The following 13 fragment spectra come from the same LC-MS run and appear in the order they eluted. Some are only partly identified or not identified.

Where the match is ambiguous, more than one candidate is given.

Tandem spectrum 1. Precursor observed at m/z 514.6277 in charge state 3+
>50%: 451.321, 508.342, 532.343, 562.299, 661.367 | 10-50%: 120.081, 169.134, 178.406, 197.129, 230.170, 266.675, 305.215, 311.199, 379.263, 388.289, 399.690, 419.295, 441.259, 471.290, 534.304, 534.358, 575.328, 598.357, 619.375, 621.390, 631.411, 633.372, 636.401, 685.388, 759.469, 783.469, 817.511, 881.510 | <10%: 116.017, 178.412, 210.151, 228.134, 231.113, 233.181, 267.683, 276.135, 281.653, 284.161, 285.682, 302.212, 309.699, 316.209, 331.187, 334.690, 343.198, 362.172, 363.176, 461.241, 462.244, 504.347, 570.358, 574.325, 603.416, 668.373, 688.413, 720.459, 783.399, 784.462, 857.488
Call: unassigned
Precursor neutral mass: 1540.861 Da

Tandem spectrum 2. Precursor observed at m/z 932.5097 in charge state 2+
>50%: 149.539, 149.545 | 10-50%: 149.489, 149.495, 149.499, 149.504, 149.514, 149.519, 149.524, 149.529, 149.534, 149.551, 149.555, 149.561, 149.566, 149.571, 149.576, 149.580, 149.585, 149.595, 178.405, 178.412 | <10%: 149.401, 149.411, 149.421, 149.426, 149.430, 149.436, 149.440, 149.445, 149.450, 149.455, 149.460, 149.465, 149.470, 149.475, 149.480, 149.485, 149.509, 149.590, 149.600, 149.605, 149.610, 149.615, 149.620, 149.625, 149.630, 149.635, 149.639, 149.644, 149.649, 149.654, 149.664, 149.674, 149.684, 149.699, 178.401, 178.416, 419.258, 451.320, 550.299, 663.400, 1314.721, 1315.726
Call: unknown
Precursor neutral mass: 1863.005 Da

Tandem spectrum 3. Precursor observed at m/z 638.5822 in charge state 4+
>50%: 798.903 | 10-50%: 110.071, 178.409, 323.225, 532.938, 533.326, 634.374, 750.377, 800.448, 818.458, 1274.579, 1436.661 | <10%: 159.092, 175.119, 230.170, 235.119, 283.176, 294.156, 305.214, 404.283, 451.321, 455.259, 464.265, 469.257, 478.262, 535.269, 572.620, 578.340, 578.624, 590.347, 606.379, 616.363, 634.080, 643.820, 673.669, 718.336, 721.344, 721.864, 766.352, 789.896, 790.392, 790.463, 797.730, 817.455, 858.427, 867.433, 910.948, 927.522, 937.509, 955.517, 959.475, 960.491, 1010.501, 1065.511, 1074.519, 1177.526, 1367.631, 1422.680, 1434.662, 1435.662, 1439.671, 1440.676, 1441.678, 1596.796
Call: not identified
Precursor neutral mass: 2550.300 Da

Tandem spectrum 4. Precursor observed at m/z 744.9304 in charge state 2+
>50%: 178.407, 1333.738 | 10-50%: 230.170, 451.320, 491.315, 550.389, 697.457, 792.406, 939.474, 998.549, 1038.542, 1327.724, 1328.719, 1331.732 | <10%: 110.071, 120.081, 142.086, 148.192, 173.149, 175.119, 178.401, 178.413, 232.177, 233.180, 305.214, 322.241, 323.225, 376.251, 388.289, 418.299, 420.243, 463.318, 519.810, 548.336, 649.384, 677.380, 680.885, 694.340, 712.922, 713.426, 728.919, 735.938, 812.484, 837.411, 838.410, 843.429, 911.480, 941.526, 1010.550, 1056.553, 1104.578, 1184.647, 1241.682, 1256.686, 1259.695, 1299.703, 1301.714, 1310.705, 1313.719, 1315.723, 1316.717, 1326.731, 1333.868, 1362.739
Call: unassigned
Precursor neutral mass: 1487.846 Da

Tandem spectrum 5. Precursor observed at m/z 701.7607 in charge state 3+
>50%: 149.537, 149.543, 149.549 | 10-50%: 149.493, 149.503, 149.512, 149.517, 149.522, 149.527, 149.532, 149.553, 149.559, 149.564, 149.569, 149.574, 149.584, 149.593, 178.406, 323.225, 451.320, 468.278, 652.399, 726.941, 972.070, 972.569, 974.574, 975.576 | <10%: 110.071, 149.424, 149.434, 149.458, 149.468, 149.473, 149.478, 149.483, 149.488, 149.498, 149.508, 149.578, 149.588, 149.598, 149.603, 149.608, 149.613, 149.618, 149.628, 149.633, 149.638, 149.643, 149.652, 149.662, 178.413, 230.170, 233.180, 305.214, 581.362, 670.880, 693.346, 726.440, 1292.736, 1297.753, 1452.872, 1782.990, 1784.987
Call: no confident match
Precursor neutral mass: 2102.260 Da

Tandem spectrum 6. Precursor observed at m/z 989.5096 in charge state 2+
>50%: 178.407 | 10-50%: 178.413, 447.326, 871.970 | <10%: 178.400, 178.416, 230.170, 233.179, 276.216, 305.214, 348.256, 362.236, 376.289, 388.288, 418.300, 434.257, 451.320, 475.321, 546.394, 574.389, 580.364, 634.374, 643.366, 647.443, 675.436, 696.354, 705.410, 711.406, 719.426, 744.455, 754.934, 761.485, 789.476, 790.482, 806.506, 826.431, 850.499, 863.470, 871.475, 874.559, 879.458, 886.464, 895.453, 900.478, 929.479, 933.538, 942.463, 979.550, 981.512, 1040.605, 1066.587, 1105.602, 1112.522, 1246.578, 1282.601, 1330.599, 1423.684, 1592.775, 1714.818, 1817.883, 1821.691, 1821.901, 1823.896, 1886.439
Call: unidentified
Precursor neutral mass: 1977.005 Da

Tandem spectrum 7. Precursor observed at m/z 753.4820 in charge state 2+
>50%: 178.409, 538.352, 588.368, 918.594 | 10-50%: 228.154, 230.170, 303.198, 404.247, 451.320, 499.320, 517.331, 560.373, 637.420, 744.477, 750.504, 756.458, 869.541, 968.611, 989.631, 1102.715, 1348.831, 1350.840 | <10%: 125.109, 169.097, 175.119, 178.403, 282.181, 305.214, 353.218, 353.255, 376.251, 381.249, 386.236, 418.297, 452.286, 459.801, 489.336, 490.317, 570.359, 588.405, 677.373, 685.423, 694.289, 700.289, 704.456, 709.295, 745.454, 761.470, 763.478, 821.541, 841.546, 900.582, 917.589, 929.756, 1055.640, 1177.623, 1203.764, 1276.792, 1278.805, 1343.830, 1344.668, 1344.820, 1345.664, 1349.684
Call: unknown
Precursor neutral mass: 1504.949 Da

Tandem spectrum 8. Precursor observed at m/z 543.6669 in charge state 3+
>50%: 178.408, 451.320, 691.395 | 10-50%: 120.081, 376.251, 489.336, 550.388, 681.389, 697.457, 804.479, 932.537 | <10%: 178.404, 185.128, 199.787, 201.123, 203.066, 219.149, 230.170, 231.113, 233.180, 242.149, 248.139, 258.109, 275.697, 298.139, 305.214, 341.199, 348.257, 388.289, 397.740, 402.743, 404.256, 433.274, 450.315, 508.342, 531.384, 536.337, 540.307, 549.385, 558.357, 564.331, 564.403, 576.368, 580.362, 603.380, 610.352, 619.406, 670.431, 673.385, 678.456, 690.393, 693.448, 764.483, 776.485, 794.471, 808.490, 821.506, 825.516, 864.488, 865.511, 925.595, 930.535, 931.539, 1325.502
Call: [TMTpro]-ALSDLQFVK[TMTpro] 98%
Calculated monoisotopic mass: 1627.9794 Da
Precursor neutral mass: 1627.979 Da
Fragment ions: [(451.32, "y1"), (550.39, "y2"), (275.70, "y2²⁺"), (697.46, "y3"), (825.52, "y4"), (376.25, "b1"), (489.34, "b2"), (576.37, "b3"), (691.40, "b4"), (804.48, "b5"), (932.54, "b6"), (808.49, "y4-NH3"), (558.36, "b3-H2O"), (673.39, "b4-H2O"), (348.26, "a1"), (776.49, "a5"), (201.12, "int(LS)"), (203.07, "int(SD)"), (242.15, "int(LQ)"), (120.08, "imm. F"), (305.21, "tag ion")]

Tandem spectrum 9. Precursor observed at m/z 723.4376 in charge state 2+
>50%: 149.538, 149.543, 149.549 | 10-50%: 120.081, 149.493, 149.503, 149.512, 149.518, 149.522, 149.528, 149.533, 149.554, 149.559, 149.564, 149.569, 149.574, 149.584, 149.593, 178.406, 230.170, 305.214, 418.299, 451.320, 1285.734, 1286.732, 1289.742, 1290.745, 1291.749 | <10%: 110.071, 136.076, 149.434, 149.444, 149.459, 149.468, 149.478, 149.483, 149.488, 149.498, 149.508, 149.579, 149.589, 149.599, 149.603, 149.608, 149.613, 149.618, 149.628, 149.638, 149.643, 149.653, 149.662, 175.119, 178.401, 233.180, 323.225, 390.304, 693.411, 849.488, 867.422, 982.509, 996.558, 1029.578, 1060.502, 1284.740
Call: none found
Precursor neutral mass: 1444.861 Da

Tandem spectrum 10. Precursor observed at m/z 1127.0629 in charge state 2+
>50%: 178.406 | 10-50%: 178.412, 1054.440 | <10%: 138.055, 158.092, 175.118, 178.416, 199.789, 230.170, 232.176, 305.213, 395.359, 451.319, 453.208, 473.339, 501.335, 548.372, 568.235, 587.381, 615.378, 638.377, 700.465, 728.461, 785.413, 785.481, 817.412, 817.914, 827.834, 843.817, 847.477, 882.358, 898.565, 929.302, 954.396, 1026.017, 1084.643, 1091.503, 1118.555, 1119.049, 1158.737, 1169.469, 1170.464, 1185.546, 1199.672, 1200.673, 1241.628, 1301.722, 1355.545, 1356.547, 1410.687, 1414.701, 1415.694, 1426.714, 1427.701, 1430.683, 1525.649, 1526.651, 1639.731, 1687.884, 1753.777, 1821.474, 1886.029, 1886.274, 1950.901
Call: no reliable match
Precursor neutral mass: 2252.111 Da

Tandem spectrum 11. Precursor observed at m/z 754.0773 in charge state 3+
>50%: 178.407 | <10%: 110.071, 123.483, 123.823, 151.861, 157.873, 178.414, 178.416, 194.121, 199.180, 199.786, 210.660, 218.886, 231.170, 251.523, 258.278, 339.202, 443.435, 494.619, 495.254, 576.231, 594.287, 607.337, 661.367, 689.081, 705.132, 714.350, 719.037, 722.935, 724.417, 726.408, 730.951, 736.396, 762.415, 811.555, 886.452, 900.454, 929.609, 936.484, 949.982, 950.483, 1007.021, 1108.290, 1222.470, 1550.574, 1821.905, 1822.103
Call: unassigned
Precursor neutral mass: 2259.210 Da

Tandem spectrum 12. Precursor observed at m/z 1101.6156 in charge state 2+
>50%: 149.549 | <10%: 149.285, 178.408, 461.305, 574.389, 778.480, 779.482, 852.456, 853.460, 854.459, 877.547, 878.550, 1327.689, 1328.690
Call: [TMTpro]-GVLFGVPGAFTPGC[Carbamidomethyl]SK[TMTpro] 90%
Calculated monoisotopic mass: 2201.2164 Da
Precursor neutral mass: 2201.217 Da
Fragment ions: [(852.46, "y5"), (461.31, "b2"), (574.39, "b3"), (778.48, "b5"), (877.55, "b6")]

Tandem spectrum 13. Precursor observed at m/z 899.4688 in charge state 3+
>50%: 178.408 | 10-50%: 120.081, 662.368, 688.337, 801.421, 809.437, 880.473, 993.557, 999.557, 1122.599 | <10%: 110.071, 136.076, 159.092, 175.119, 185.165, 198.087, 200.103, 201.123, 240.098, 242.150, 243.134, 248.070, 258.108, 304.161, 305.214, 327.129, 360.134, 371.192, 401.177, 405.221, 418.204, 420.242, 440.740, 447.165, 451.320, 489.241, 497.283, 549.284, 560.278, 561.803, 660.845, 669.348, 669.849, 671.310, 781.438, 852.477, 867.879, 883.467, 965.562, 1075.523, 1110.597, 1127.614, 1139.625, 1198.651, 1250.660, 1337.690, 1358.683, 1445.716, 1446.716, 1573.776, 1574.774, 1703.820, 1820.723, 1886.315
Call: unassigned
Precursor neutral mass: 2695.385 Da
Seems to contain ions of: [TMTpro]-DELFALEQSC[Carbamidomethyl]AQVVLQAANER (3+, m/z 899.13): y1 175.12, y2 304.16, y3 418.20, y4 489.24, b2 549.28, y5 560.28, b3 662.37, y6 688.34, y7 801.42, b4 809.44, b5 880.47, b6 993.56, y9 999.56, b7 1122.60, y10 1127.61, y11 1198.65, b8 1250.66, b9 1337.69, y12 1358.68, y13 1445.72, y14 1573.78

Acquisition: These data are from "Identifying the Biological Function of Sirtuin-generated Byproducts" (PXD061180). The biological source of the sample is Homo sapiens. The sample: strain: HCT116; material: cell lysate; extract: soluble fraction after 48-58 °C heat gradient; multiplexed treatments: water control, O-acetyl-ADP-ribose, ADP-ribose, nicotinamide, NAD, AMP (1 mM each). Cleavage enzyme: trypsin. The mass spectrometer used was Orbitrap Fusion Lumos, with HCD as the fragmentation method.